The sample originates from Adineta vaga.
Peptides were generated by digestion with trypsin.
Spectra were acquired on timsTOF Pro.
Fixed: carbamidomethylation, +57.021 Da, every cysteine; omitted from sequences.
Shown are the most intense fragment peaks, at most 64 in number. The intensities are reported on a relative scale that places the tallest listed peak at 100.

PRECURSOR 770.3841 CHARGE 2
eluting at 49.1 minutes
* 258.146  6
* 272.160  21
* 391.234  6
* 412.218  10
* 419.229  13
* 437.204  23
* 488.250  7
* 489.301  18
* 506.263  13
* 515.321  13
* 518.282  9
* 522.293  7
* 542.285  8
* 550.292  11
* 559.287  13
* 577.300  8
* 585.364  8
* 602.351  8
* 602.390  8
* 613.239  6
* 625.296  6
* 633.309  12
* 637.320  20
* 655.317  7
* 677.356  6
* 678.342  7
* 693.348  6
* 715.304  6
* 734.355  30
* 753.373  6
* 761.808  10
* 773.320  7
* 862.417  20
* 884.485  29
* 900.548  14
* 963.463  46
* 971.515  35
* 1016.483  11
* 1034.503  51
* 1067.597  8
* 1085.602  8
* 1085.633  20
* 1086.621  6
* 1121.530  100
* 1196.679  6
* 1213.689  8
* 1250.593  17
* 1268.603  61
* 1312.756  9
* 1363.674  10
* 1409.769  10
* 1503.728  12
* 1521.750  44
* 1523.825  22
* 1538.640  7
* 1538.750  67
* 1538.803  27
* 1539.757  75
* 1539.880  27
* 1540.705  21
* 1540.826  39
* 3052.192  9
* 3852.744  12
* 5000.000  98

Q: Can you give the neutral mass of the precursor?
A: 1538.754 Da, which is the difference m/z − 1.00728 multiplied by 2.

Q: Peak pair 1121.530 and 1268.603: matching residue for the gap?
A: gap=147.073; residue=phenylalanine (F); residue mass=147.068

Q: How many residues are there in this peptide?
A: 14 amino acid residues.

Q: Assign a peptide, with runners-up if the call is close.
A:
1) TGLFSATQTDELEK, near certain, 99%

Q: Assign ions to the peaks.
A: 1121.530: y(10); 1539.757: p; 1268.603: y(11); 1034.503: y(9); 963.463: y(8); 734.355: y(6); 272.160: b(3); 862.417: y(7); 1250.593: y(11)-H2O; 506.263: b(5); 559.287: b(6)-H2O; 419.229: b(4); 633.309: y(5); 1016.483: y(9)-H2O; 1363.674: y(12)-H2O; 518.282: y(4); 577.300: b(6); 678.342: b(7); 488.250: b(5)-H2O; 391.234: a(4); 258.146: y(2)-H2O

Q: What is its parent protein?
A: ATP-dependent RNA helicase (EDS130_LOCUS11285, A0A814BTF1, Adineta ricciae), residues 204 to 217; it is shared, with other genes numbering 8.

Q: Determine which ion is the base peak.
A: Ion y(10) is the peak at m/z 1121.530: the last 10 residues (SATQTDELEK), charge 1+.

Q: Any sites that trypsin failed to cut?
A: Missed sites: 0.